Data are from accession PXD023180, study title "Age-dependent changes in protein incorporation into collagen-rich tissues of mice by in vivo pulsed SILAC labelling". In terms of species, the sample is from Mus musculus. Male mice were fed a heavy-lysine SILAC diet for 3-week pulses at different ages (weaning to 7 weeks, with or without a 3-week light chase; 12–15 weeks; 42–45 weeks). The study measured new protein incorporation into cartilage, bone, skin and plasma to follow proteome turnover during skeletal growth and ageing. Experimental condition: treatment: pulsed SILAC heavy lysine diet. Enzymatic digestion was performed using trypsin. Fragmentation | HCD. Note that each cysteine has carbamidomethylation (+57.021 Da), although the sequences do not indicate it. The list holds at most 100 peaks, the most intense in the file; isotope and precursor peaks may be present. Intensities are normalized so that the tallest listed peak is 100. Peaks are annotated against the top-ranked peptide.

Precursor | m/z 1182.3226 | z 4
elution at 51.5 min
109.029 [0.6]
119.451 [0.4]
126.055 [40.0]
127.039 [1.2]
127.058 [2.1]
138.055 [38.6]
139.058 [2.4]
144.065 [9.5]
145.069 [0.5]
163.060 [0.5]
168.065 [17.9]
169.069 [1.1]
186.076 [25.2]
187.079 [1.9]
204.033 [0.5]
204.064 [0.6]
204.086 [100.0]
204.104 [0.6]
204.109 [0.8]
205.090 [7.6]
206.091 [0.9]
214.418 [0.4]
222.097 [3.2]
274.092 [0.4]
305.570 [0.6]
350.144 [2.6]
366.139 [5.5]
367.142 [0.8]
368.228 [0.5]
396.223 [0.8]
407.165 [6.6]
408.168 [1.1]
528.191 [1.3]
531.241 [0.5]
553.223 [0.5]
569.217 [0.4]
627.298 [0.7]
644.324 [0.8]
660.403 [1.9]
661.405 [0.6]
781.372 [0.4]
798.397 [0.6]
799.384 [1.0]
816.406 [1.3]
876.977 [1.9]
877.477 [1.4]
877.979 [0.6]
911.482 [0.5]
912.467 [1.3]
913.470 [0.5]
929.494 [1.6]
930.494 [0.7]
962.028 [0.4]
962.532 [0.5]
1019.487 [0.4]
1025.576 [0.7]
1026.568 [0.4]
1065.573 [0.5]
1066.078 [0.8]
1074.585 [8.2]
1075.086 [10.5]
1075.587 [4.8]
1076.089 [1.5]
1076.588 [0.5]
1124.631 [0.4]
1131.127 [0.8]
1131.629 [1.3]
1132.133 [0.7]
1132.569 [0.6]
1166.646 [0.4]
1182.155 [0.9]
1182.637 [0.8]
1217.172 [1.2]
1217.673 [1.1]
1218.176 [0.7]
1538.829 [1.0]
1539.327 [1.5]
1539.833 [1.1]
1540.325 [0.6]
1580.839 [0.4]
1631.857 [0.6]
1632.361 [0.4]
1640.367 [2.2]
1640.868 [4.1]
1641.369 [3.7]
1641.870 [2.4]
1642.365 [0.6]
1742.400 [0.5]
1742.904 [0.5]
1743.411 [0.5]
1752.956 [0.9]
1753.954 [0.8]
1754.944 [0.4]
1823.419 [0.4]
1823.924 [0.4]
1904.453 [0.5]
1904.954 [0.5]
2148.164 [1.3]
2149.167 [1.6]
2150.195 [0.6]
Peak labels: nothing assigned
Proposed peptide: not identified